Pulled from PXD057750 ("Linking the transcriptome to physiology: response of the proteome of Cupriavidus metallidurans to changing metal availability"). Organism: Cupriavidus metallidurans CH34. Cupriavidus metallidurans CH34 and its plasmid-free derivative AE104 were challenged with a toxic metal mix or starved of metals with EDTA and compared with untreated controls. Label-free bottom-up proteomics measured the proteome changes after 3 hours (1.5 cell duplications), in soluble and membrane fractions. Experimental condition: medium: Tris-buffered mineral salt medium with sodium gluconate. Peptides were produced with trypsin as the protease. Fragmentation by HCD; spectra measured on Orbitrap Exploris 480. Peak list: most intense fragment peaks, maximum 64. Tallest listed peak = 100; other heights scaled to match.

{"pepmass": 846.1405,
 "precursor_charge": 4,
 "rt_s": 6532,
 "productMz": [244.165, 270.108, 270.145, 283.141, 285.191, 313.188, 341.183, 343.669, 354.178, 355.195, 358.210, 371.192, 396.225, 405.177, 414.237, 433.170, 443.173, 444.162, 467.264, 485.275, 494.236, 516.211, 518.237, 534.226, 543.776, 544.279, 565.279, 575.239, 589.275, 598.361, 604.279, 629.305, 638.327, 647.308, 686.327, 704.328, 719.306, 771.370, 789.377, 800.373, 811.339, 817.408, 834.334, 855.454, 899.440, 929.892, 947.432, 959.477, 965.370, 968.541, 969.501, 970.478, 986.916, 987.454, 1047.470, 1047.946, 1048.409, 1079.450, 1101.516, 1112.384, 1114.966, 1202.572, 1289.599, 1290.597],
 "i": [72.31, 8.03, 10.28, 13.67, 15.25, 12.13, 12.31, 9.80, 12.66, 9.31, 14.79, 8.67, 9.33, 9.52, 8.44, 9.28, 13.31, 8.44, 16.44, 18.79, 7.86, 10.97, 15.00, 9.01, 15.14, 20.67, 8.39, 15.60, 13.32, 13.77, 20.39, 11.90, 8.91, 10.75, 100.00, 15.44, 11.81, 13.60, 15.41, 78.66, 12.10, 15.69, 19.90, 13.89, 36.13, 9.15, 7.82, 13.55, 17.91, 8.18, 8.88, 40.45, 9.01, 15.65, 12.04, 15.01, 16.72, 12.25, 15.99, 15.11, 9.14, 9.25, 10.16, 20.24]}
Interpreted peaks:
y2 244.165
a4 285.191
b4 313.188
y3-18 355.195
int(IEQ) 371.192
b5-18 396.225
b5 414.237
b6-18 467.264
b6 485.275
y4-17 516.211
b7 598.361
y5 604.279
y6 719.306
y7 834.334
b9 855.454
y16^2 929.892
y8 965.370
b10 968.541
y17^2 986.916
y9-64 1048.409
y20^2 1079.450
y21^2 1114.966
Sequences that fit:
* AGALTAIEQINAAGGANGN(+0.98)KFEAVM(+15.99)MDDAC(+57.02)EPK (0.65)
* AGALTAIEQINAAGGAN(+0.98)GNKFEAVM(+15.99)MDDAC(+57.02)EPK (0.25)
Protein: Leucine/isoleucine/valine transporter subunit, periplasmic-binding component of ABC superfamily (livK1, Q1LKG9)
Neutral mass: 3380.533 Da